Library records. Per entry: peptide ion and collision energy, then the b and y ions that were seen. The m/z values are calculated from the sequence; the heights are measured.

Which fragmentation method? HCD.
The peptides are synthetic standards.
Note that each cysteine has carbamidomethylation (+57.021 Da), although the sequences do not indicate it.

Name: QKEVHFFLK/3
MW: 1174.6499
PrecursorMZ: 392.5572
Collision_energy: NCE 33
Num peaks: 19
147.113 100 y1
204.136 1 y3++
260.197 61 y2
277.670 4 y4++
311.669 2 b5++
346.200 38 y5++
385.203 6 b6++
386.203 7 b3
395.734 9 y6++
407.265 34 y3
458.737 1 b7++
460.255 4 y7++
515.279 4 b8++
524.303 1 y8++
554.334 39 y4
622.331 3 b5
691.393 11 y5
790.461 2 y6
919.504 2 y7

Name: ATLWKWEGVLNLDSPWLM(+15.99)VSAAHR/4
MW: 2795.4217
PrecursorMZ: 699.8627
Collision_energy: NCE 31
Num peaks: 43
173.092 19 b2
175.119 14 y1
271.146 2 y5++
286.176 3 b3
312.178 15 y2
320.680 2 y6++
383.215 16 y3
394.198 5 y7++
395.206 3 y10+++
424.217 1 y11+++
450.740 8 y8++
454.252 18 y4
472.255 9 b4
486.751 6 b8++
500.254 1 y13+++
536.285 8 b9++
541.284 52 y5
543.779 8 y9++
592.306 100 y10++
635.822 52 y11++
640.353 35 y6
649.848 3 b11++
693.335 49 y12++
706.390 6 b12++
749.877 27 y13++
775.732 4 y20+++
787.388 40 y7
806.899 41 y14++
837.758 4 y21+++
855.946 2 b15++
863.441 14 y15++
875.453 3 y22+++
900.472 26 y8
915.472 6 b7
941.486 3 y17++
972.494 25 b8
1071.562 38 b9
1086.551 8 y9
1099.047 2 y19++
1183.604 14 y10
1270.636 5 y11
1298.689 4 b11
1385.663 4 y12

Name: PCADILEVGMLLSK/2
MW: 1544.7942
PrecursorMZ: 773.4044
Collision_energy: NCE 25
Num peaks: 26
147.113 8 y1
234.145 32 y2
258.091 83 b2
329.128 40 b3
347.229 21 y3
444.155 66 b4
460.313 14 y4
557.239 63 b5
591.353 7 y5
648.375 62 y6
670.323 35 b6
724.878 21 y13++
747.443 48 y7
799.365 33 b7
876.486 63 y8
898.434 29 b8
955.455 10 b9
989.570 100 y9
1086.496 13 b10
1102.654 30 y10
1199.580 16 b11
1217.681 36 y11
1288.718 71 y12
1312.664 11 b12
1399.696 2 b13
1448.749 16 y13

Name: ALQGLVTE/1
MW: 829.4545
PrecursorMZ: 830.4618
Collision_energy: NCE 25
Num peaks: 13
148.060 1 y1
185.128 3 b2
249.108 13 y2
313.187 14 b3
348.177 4 y3
370.208 37 b4
461.261 3 y4
483.293 100 b5
518.282 10 y5
582.361 89 b6
646.341 17 y6
683.409 25 b7
759.425 1 y7

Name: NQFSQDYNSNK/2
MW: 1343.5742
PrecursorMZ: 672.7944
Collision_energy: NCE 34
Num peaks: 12
147.113 9 y1
243.109 100 b2
261.156 16 y2
313.151 5 y5++
348.188 27 y3
390.177 29 b3
462.231 34 y4
625.294 36 y5
740.321 35 y6
868.380 17 y7
955.412 65 y8
1102.480 63 y9

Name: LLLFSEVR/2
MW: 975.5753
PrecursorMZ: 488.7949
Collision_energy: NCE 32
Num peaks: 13
175.119 7 y1
227.175 53 b2
274.187 16 y2
319.169 1 y5++
340.259 4 b3
375.711 1 y6++
403.230 3 y3
432.253 1 y7++
487.328 1 b4
490.262 31 y4
637.330 63 y5
750.414 100 y6
863.499 12 y7